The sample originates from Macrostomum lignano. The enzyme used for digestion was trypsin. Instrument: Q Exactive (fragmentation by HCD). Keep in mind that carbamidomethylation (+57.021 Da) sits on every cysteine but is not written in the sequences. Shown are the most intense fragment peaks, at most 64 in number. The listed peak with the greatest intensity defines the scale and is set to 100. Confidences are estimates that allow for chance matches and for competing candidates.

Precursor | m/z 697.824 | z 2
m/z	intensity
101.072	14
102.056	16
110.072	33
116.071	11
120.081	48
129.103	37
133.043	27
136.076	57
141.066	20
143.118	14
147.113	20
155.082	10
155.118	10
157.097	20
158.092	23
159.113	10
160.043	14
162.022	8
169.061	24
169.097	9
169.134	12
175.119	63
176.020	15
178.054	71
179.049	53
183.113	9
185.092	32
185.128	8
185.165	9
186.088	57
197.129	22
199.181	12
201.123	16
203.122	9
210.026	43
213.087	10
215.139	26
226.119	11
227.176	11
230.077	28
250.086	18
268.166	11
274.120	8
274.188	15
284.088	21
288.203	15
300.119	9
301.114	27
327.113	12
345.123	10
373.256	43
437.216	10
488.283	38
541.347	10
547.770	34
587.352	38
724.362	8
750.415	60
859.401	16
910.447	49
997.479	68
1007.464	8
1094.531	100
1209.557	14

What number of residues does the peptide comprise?
12 residues long.

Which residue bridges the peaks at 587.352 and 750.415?
Observed difference: 163.063. Matching residue: tyrosine (Y). Residue mass: 163.063.

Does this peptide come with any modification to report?
No reportable modification.

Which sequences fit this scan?
- ANDPSCYVDVVR	0.99

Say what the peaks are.
y1 = 175.119, y2 = 274.188, y3 = 373.256, y4 = 488.283, y5 = 587.352, y6 = 750.415, y7 = 910.447, y8 = 997.479, y9 = 1094.531, y9++ = 547.770, y10 = 1209.557, b2 = 186.088, b3 = 301.114, b2-NH3 = 169.061, b3-NH3 = 284.088, a2 = 158.092, int PS-CO = 157.097, int PS = 185.092, int DP = 213.087, int ND = 230.077, int DPS = 300.119, int PSC-H2O = 327.113, int PSC = 345.123, imm. C(cam) = 133.043, imm. Y = 136.076

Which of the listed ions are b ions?
b2 and b3.

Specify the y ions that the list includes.
y1, y2, y3, y4, y5, y6, y7, y8, y9 and y10.